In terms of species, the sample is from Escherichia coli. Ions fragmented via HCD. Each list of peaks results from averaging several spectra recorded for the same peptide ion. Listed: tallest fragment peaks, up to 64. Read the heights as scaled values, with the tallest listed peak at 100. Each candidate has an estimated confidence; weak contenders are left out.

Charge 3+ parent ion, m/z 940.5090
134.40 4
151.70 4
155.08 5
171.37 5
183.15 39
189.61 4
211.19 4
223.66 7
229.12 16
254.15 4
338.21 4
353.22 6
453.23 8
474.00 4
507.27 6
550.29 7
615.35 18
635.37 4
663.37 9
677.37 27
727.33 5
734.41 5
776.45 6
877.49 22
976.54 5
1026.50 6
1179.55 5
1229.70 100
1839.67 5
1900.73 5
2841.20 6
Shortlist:
1) E(pyro)ILDPIAMENAINAIPGVVTVGLFANR	0.90
Molecular formula: C127H207N33O37S; Theoretical neutral mass: 2818.5051 Da; Share of listed intensity explained: 73%; Order taken from the database: E1-L3, M8-A11, I12-I15, P16-V18, G22-L23, F24-R27
Peak assignments:
155.08  internal-PG
229.12  internal-LD
254.15  internal-PGV
338.21  b3+
353.22  internal-PGVV
453.23  b4+
507.27  y4+
550.29  b5+
615.35  y12++
635.37  a6+
663.37  b6+
677.37  y6+
734.41  b7+
776.45  y7+
877.49  y8+
976.54  y9+
1179.55  b11+
1229.70  y12+